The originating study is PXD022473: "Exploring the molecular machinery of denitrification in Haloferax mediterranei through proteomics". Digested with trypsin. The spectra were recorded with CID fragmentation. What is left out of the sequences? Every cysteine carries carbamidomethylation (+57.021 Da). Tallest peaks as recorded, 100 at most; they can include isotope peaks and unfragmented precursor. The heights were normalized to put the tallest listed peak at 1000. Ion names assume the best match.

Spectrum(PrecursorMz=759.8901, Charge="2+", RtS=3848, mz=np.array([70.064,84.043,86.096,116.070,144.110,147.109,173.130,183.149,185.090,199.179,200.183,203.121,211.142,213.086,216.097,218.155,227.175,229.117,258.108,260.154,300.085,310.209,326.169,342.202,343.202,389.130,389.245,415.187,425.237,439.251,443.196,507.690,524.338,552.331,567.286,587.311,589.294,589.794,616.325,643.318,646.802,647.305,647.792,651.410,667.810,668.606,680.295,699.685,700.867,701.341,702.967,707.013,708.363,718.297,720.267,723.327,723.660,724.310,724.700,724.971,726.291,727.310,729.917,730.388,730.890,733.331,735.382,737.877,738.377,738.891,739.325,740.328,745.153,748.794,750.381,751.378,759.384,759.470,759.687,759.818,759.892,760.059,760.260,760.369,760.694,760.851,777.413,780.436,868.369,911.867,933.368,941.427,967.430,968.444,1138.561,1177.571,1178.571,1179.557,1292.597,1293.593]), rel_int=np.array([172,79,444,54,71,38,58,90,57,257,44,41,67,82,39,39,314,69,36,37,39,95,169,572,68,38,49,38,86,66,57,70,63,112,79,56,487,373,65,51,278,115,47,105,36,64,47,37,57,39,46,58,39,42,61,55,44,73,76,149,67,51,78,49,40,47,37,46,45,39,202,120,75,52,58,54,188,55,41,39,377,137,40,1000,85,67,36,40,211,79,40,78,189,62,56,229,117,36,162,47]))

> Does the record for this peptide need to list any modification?
No, none to report.

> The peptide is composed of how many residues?
Number of residues: 14.

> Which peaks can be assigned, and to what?
567.286: y5 | 739.325: y7 | 868.369: y8 | 967.430: y9 | 1177.571: y11 | 589.294: y11 2+ | 1292.597: y12 | 646.802: y12 2+ | 227.175: b2 | 342.202: b3 | 439.251: b4 | 552.331: b5 | 651.410: b6 | 780.436: b7 | 1138.561: b11 | 199.179: a2 | 183.149: int(PI-CO) | 185.090: int(DP-CO) | 211.142: int(PI) | 213.086: int(DP) | 229.117: int(LD) | 310.209: int(PIV) | 326.169: int(LDP) | 425.237: int(DPIV) | 70.064: P immonium | 84.043: E-H2O immonium | 86.096: L/I immonium | 200.183: a2 M+1 | 343.202: b3 M+1 | 589.794: y11 2+ M+1 | 647.305: y12 2+ M+1 | 740.328: y7 M+1 | 1178.571: y11 M+1 | 1293.593: y12 M+1

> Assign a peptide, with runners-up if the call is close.
1) LLDPIVEGDADYAK | 99%